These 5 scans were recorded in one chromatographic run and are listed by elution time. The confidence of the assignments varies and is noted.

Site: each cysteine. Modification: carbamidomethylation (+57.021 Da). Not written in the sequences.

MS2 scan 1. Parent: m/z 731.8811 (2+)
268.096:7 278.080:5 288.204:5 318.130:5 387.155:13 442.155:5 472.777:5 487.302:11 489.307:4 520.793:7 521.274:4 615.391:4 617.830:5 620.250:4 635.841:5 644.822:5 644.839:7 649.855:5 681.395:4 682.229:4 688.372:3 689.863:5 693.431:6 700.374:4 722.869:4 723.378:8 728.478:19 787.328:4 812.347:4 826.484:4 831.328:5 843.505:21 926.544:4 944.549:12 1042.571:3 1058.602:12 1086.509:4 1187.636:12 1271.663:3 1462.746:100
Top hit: SSTENTDLKQALR
ID confidence: secure
Chemical formula: C59H103N19O24
Monoisotopic mass: 1461.7423 Da
Taxon: Chlamydomonas reinhardtii
Specificity: one end was not made by the enzyme
Residues whose order the peaks leave open: Q10-A11
Ions assigned:
* 1462.746 = parent+
* 843.505 = y7+
* 728.478 = y6+
* 387.155 = b4-H2O+
* 1187.636 = y10+
* 944.549 = y8+
* 1058.602 = y9+
* 487.302 = y4+
* 723.378 = parent-NH3++
* 520.793 = y9-H2O++
* 644.839 = y11++
* 831.328 = b8-NH3+
* 472.777 = y8++
* 635.841 = y11-H2O++
* 288.204 = y2+
* 318.130 = int STE
* 644.822 = b12++
* 826.484 = y7-NH3+
* 722.869 = parent-H2O++
* 620.250 = b6+
* 1086.509 = b10-H2O+
* 926.544 = y8-H2O+
* 615.391 = y5+
* 688.372 = y12++
* 1271.663 = y11-NH3+

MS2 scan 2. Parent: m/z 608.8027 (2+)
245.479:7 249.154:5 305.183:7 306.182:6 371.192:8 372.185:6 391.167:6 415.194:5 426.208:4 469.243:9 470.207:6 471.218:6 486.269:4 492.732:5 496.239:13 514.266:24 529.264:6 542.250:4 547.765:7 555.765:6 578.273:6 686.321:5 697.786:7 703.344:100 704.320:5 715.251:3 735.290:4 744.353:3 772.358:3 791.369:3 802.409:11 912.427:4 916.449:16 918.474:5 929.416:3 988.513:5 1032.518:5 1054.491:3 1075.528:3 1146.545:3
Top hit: AASANVPDWASK
ID confidence: favoured
Ions assigned:
* 703.344 = y6+
* 514.266 = b6+
* 916.449 = y8+
* 802.409 = y7+
* 305.183 = y3+
* 470.207 = int PDWA
* 415.194 = b5+
* 686.321 = y6-NH3+
* 486.269 = a6+
* 912.427 = b9+

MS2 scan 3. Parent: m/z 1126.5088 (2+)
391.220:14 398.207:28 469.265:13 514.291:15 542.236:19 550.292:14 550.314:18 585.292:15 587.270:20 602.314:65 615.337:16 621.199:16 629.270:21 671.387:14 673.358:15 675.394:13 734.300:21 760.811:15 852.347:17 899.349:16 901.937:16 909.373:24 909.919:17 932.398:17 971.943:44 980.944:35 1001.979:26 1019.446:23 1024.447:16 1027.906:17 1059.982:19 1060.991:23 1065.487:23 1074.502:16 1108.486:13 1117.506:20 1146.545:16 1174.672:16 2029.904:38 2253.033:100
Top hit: TLLEGEESRMSGECAPNVSVS
ID confidence: probable
Chemical formula: C90H150N26O37S2
Monoisotopic mass: 2251.0097 Da
Taxon: Homo sapiens
Specificity: one end was not made by the enzyme
Residues whose order the peaks leave open: T1-G5, E6-M10, G12-C14, P16-N17, V20-S21
Ions assigned:
* 602.314 = y6+
* 971.943 = b18-H2O++
* 2029.904 = b19-H2O+
* 980.944 = b18++
* 398.207 = int PNVS
* 1019.446 = y10+
* 1065.487 = b20-NH3++
* 1117.506 = parent-H2O++
* 1024.447 = b19++
* 1146.545 = b10+
* 585.292 = y6-NH3+
* 514.291 = b5+
* 673.358 = y7+
* 391.220 = y4+

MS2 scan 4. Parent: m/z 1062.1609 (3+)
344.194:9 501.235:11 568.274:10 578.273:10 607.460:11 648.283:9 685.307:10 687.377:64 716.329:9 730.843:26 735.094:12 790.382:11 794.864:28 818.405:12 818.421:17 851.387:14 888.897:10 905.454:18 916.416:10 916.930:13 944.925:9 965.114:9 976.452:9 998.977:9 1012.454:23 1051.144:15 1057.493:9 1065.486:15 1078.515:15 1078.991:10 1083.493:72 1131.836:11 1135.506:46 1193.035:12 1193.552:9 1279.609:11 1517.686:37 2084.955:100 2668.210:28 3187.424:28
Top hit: ALGEEPEGSAAAP[Oxidation]VGGGEAGPEVDDSMPQSSLR selected as M+1
ID confidence: probable
Chemical formula: C130H207N37O54S
Monoisotopic mass: 3182.4310 Da
Taxon: Chlamydomonas reinhardtii
Residues whose order the peaks leave open: A1-A11, P13-V14, G16-E18, P21-V23, P28-R33
Ions assigned:
* 1083.493 = b12+
* 687.377 = y6+
* 1135.506 = y10+
* 1517.686 = y14+
* 794.864 = y15++
* 730.843 = y13++
* 1012.454 = b11+
* 905.454 = y8+
* 818.421 = y7+
* 1065.486 = b12-H2O+
* 916.416 = y18++
* 944.925 = y19++
* 344.194 = y6++

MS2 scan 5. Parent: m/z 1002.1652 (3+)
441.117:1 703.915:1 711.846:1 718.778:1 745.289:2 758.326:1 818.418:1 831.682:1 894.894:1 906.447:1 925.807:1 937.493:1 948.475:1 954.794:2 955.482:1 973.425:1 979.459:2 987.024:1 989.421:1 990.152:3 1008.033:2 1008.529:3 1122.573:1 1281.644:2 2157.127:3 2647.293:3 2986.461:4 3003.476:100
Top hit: AAAGSSGGSGGSAAAAAADPDAFNFVQVGRPIR selected as M+1
ID confidence: uncertain
Ions assigned:
* 3003.476 = parent+
* 2157.127 = y21+
* 1008.529 = y19++ M+1
* 1008.033 = y19++
* 989.421 = b14+
* 1122.573 = y22++

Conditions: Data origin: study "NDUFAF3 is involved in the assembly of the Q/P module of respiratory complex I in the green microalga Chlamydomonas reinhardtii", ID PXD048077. Sample species: Chlamydomonas reinhardtii. Recorded for this sample: material: purified mitochondria; extract: immunoprecipitation eluate. Digestion: trypsin. Instrument | Q Exactive.